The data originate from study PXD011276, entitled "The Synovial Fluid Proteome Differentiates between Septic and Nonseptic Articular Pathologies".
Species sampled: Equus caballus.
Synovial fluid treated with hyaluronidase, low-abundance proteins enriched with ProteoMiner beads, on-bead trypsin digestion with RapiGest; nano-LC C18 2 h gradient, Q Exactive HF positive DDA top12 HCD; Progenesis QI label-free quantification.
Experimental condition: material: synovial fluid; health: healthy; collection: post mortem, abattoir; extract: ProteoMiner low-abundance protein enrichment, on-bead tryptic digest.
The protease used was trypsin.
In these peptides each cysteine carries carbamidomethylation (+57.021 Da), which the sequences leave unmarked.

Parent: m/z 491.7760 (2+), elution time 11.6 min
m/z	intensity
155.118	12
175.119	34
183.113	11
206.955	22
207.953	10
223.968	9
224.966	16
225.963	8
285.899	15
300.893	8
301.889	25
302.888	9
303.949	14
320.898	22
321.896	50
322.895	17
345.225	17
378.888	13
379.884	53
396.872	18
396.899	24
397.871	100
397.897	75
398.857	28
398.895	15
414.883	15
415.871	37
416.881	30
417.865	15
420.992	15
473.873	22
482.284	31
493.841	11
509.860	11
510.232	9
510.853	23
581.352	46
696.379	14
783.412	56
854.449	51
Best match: KASDVHAVR
How sure: 99%
Mods: none | Chemical formula: C41H71N15O13 | Calculated monoisotopic mass: 981.5356 Da | Source protein: Pyruvate kinase (PKM, A0A3Q2I196) | Residues: 313-321
Annotation:
155.118	12	?
175.119	34	y(1)
183.113	11	b(2)-NH3
206.955	22	?
207.953	10	?
223.968	9	?
224.966	16	?
225.963	8	?
285.899	15	?
300.893	8	?
301.889	25	?
302.888	9	?
303.949	14	?
320.898	22	?
321.896	50	?
322.895	17	?
345.225	17	y(3)
378.888	13	?
379.884	53	?
396.872	18	?
396.899	24	?
397.871	100	?
397.897	75	?
398.857	28	?
398.895	15	?
414.883	15	?
415.871	37	?
416.881	30	?
417.865	15	?
420.992	15	?
473.873	22	?
482.284	31	y(4)
493.841	11	?
509.860	11	?
510.232	9	?
510.853	23	?
581.352	46	y(5)
696.379	14	y(6)
783.412	56	y(7)
854.449	51	y(8)